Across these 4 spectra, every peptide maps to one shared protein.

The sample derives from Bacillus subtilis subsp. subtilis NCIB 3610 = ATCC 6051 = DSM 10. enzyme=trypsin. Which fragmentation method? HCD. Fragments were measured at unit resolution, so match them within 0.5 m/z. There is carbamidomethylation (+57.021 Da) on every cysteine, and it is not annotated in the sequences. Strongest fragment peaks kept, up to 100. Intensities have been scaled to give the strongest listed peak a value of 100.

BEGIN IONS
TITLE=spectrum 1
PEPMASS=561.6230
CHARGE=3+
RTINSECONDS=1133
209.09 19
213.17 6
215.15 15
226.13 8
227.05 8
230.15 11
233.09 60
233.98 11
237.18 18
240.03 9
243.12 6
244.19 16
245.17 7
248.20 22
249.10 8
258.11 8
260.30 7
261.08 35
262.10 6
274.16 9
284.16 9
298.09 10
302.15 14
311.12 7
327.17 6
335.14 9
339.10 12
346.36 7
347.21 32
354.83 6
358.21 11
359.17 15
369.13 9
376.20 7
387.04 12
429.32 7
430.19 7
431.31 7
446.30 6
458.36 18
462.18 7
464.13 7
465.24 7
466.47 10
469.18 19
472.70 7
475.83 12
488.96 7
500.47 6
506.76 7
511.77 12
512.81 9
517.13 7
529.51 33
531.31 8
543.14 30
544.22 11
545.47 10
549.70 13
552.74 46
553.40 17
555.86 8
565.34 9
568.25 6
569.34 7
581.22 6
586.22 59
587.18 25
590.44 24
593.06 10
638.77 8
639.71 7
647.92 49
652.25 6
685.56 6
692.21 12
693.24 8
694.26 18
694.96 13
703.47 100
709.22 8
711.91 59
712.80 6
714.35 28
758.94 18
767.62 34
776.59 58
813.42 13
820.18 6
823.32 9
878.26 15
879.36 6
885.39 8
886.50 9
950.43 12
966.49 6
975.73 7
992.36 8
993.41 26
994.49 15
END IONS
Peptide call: MEQDTQHVKPLQTK (prob. 99%)
Assigned peaks: y2-H2O (230.15), a2 (233.09), b2-H2O (243.12), y2 (248.20), b2 (261.08), y3-NH3 (359.17), y3 (376.20), y8^2 (475.83), prec-H2O^3 (555.86), y5 (586.22), y10^2 (590.44), y11^2 (647.92), y12^2 (711.91), y6 (714.35), y13^2 (776.59), y7 (813.42), y8 (950.43)

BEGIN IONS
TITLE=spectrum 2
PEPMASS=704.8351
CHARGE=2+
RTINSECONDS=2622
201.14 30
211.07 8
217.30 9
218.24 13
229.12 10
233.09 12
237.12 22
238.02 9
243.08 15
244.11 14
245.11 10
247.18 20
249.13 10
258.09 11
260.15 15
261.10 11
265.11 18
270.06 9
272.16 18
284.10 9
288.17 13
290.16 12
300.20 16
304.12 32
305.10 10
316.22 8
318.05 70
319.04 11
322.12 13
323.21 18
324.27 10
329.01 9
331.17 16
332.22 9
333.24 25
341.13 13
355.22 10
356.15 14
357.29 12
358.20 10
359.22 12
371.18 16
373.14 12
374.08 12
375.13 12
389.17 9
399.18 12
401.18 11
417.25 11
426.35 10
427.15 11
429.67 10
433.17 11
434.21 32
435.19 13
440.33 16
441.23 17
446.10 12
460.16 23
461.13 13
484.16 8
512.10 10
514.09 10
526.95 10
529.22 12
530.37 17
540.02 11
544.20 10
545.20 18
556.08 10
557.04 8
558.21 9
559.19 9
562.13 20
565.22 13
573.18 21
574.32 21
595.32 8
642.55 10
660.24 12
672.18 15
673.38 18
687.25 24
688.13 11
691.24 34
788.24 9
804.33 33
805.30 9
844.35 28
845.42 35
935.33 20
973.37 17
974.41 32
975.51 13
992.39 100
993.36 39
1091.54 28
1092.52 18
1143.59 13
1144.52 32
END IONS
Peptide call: GMEVGMIEQTWK (prob. 99%)
Assigned peaks: a3 (290.16), b3 (318.05), y2 (333.24), a4 (389.17), b4-H2O (399.18), b4 (417.25), y3 (434.21), y3 iso1 (435.19), a5 (446.10), y4 (562.13), y5 (691.24), y6 (804.33), y6 iso1 (805.30), y7 (935.33), y8 (992.39), y8 iso1 (993.36), y9 (1091.54), y9 iso1 (1092.52)

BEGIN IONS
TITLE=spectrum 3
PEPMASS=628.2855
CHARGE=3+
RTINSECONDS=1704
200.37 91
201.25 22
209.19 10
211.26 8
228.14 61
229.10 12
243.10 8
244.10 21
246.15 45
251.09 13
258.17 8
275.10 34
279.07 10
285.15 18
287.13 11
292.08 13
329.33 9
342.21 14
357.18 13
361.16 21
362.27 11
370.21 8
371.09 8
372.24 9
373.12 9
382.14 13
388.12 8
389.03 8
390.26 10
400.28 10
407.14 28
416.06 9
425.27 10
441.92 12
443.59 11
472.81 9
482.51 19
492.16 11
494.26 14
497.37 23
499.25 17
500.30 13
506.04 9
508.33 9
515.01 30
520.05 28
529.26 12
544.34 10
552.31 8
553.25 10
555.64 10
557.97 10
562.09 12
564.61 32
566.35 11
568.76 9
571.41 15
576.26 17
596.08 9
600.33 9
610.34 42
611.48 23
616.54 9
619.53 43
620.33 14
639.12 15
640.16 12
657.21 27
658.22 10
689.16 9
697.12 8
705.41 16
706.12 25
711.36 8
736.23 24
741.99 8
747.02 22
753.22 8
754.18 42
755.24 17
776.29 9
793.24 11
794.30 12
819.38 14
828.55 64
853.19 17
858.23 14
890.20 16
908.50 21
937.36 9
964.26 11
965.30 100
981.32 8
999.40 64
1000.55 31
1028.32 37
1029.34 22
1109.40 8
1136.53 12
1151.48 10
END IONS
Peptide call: NIYDQLHPCDHEDVK (prob. 99%)
Assigned peaks: b2 (228.14), y2 (246.15), y3 (361.16), y9^2 (568.76), b9^2 (571.41), y12^2 (747.02), b13^2 or y13-H2O^2 (819.38), y13^2 (828.55), y8 (999.40), y8 iso1 (1000.55), y9 (1136.53)

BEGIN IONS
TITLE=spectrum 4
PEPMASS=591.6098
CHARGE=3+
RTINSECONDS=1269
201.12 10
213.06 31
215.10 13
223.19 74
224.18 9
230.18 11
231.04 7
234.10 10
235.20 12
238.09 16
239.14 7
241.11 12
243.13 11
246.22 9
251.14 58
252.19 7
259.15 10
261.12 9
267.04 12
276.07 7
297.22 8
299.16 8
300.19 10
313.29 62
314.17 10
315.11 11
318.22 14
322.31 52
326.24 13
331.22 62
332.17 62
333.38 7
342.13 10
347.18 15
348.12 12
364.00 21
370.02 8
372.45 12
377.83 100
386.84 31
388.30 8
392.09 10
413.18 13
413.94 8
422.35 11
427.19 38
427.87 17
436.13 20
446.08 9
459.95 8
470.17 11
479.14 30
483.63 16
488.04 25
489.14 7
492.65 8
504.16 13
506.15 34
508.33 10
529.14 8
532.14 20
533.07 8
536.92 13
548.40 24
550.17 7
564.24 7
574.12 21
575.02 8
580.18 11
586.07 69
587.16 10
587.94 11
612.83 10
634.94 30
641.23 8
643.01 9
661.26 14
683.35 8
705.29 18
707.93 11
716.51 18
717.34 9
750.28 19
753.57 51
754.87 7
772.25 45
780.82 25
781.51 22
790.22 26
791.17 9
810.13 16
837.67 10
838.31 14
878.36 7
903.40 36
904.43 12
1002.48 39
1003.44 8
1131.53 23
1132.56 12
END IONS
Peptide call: VLEEETGHQSLNCEK (prob. 99%)
Assigned peaks: b2 (213.06), y2-NH3 (259.15), y2 (276.07), y5^2 (332.17), b3 (342.13), y3 (436.13), y8^2 (508.33), y9^2 (536.92), y4 (550.17), b6-H2O (683.35), y12^2 (716.51), y6 (750.28), y13^2 (780.82), y14^2 (837.67), y7 (878.36)

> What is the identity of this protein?
Sporulation kinase A (kinA, P16497).

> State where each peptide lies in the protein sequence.
MEQDTQHVKPLQTK (1-14), VLEEETGHQSLNCEK (113-127), GMEVGMIEQTWK (210-221), NIYDQLHPCDHEDVK (311-325).

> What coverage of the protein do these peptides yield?
Coverage by residue: 56 of 606 (9%).